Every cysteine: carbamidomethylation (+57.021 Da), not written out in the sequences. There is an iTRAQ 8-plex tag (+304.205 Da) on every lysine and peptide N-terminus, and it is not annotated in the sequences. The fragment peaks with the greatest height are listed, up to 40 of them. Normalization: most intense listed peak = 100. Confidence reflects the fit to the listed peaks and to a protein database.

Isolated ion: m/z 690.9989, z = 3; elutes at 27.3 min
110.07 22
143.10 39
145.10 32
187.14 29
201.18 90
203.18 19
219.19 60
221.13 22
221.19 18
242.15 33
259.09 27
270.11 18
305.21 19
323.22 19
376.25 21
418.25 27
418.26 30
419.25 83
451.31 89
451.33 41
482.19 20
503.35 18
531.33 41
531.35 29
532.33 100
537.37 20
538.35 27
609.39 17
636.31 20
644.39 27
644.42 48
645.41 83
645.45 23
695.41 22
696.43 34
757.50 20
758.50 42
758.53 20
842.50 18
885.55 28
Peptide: not identified

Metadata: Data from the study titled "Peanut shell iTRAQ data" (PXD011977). organism=Arachis hypogaea. Recorded for this sample: run type: fraction series; material: shell; extract: high-pH reversed-phase peptide fraction; itraq channels: mixed treatment conditions. Cleavage enzyme: trypsin. Tandem mass spectra were obtained on TripleTOF 5600.